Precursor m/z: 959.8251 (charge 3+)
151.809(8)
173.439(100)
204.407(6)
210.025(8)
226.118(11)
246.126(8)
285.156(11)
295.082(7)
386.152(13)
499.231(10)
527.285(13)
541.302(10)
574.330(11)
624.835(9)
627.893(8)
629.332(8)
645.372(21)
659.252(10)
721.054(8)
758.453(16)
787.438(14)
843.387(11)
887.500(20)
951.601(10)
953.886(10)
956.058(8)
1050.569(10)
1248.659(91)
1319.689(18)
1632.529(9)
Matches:
1. VNALELFPQC[+57.0215]LC[+57.0215]LAPTYELALQTGR	0.90
Modifications: carbamidomethylation on C10 and carbamidomethylation on C12
Chemical formula: C128H205N33O38S2
Calculated monoisotopic mass: 2876.4565 Da
Share of listed intensity explained: 54%
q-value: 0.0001
Source protein: ATP-dependent RNA helicase DDX25 (Ddx25, Q9QY15)
Species: Mus musculus
Order not shown by the fragments: V1-A3, L4-E5, L6-F7, P8-L13, P15-T16, L21-R25
Peak identities: 1248.659 (y11) | 645.372 (y6) | 887.500 (y8) | 1319.689 (y12) | 758.453 (y7) | 787.438 (b7) | 527.285 (b5) | 386.152 (int(PQC[+57.0215])) | 226.118 (int(PQ)) | 285.156 (b3) | 574.330 (y5) | 1050.569 (y9) | 499.231 (int(PQC[+57.0215]L)) | 624.835 (y11++)

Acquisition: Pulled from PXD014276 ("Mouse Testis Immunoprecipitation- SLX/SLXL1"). Source organism: Mus musculus. Sample details: material: testis lysate; treatment: SLX/SLXL1 antibody immunoprecipitation. Digestion of the proteins employed trypsin. These are HCD spectra.